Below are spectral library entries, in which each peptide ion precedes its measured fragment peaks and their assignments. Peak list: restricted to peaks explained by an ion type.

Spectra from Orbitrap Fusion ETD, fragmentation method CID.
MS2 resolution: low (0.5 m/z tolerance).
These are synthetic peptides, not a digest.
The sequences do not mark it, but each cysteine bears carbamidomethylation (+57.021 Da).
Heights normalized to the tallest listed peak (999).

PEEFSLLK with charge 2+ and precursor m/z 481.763
147.0	49	y1
199.1	253	a2
227.1	287	b2
260.1	59	y2
356.1	163	b3
357.1	19	b3 isotope
373.2	34	y3
460.3	79	y4
461.3	20	y4 isotope
472.8	285	precursor-H2O^2
503.2	58	b4
504.1	11	b4 isotope
572.2	24	b5-H2O
573.3	10	b5-H2O isotope
607.3	245	y5
608.3	57	y5 isotope
675.3	21	a6
685.3	73	b6-H2O
703.3	87	b6
704.3	23	b6 isotope
718.3	62	y6-H2O
736.4	999	y6
737.3	274	y6 isotope
788.4	38	a7
798.3	36	b7-H2O
799.3	11	b7-H2O isotope
816.3	66	b7
817.3	25	b7 isotope
847.4	30	y7-H2O
865.4	461	y7
866.3	144	y7 isotope
Reliability: high

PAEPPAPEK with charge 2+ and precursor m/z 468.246
141.1	47	a2
169.0	190	b2
298.1	530	b3
373.1	138	y3
395.1	64	b4
419.9	108	y8^2
444.2	62	y4
459.3	350	precursor-H2O^2
492.2	32	b5
541.3	52	y5
563.2	94	b6
564.2	27	b6 isotope
620.3	67	y6-H2O
638.2	999	y6
639.2	237	y6 isotope
749.3	81	y7-H2O
767.3	329	y7
768.3	94	y7 isotope
838.4	108	y8
839.3	66	y8 isotope
Reliability: high

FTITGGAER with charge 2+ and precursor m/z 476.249
175.0	28	y1
221.0	455	a2
249.0	527	b2
362.1	235	b3
363.2	29	b3 isotope
432.1	100	y4
445.2	74	b4-H2O
463.2	177	b4
464.2	59	b4 isotope
467.3	575	precursor-H2O^2
489.1	284	y5
490.1	43	y5 isotope
520.3	43	b5
590.2	606	y6
591.2	135	y6 isotope
703.3	999	y7
704.3	220	y7 isotope
Reliability: fairly high